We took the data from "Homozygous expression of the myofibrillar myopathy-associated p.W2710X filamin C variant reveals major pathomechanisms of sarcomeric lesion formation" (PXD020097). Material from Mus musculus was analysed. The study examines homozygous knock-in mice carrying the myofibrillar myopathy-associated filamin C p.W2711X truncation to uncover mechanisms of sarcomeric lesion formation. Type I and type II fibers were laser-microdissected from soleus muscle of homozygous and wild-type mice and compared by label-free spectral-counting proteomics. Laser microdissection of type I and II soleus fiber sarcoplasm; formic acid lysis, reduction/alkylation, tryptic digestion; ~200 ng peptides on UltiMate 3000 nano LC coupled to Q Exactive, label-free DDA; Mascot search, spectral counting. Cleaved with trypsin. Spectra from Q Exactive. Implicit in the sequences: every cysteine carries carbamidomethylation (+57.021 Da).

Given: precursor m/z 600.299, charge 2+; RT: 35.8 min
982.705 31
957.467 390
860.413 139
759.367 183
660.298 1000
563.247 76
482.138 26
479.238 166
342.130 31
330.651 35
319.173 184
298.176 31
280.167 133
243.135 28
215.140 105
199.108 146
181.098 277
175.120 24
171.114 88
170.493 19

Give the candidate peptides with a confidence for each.
LEPTVPEDSGR
Confidence: confident
Could also be: none found

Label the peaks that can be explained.
175.12 y1; 319.17 y3; 563.25 y5; 660.30 y6; 330.65 y6(2+); 759.37 y7; 860.41 y8; 957.47 y9; 479.24 y9(2+); 243.14 b2; 215.14 a2; 171.11 internal-PT-28; 181.10 internal-PT-18; 199.11 internal-PT; 280.17 internal-PTV-18; 298.18 internal-PTV; 342.13 internal-PED

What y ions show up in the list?
y1, y3, y5, y6, y7, y8 and y9.

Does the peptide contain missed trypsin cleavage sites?
No.